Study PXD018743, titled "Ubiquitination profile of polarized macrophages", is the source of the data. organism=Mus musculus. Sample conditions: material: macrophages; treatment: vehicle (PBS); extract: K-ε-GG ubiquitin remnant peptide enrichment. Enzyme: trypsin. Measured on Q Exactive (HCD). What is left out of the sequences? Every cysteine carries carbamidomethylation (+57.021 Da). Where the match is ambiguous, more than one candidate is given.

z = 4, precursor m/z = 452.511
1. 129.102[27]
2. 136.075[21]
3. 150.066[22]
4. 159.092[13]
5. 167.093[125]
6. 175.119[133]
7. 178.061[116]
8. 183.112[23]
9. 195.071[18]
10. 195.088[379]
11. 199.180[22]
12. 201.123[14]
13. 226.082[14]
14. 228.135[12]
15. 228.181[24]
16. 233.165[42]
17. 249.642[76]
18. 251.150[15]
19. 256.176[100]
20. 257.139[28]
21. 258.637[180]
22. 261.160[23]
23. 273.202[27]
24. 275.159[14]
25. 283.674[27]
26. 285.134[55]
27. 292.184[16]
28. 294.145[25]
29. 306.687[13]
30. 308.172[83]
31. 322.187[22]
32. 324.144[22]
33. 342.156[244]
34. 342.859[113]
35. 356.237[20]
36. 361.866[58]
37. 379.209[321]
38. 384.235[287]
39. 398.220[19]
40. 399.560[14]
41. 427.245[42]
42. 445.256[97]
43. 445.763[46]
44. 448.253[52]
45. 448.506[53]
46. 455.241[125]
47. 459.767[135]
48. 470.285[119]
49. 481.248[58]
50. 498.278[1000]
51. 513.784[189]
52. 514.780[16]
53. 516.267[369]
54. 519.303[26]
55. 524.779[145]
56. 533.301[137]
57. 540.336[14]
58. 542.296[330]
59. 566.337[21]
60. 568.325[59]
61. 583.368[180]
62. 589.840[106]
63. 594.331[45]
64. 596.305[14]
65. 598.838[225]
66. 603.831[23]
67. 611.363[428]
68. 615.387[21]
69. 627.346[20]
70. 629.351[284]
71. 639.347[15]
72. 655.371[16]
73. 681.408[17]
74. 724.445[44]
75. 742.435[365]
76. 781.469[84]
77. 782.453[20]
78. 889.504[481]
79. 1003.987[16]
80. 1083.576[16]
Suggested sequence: RVQNLLGHFLIHGFR (confidence 0.99)
Formula: C84H131N27O18; Calculated mass: 1806.0165 Da; Share of listed intensity explained: 88%; Bond coverage: 13 of 14; Order not fixed by the main ion series: R1-V2
Assigned peaks:
* 167.093 = int. GH-CO
* 175.119 = y1
* 195.088 = int. GH
* 228.135 = int. VQ
* 228.181 = a2
* 233.165 = int. FL-CO
* 249.642 = b4^2
* 251.150 = int. IH
* 256.176 = b2
* 257.139 = int. HF-CO
* 258.637 = y4^2
* 261.160 = int. FL
* 285.134 = int. HF
* 308.172 = int. LGH
* 322.187 = y2
* 342.156 = int. GHF
* 342.859 = y8^3
* 356.237 = a3
* 361.866 = y9^3
* 379.209 = y3
* 384.235 = b3
* 398.220 = int. HFL
* 399.560 = y10^3
* 445.256 = y7^2
* 448.253 = precursor-NH3^4
* 448.506 = precursor-NH3^4 M+1
* 455.241 = int. LGHF
* 459.767 = b8^2
* 470.285 = a4
* 481.248 = b4-NH3
* 498.278 = b4
* 513.784 = y8^2
* 516.267 = y4
* 533.301 = b9^2
* 542.296 = y9^2
* 583.368 = a5
* 589.840 = b10^2
* 594.331 = b5-NH3
* 598.838 = y10^2
* 611.363 = b5
* 629.351 = y5
* 724.445 = b6
* 742.435 = y6
* 781.469 = b7
* 889.504 = y7
* 1083.576 = y9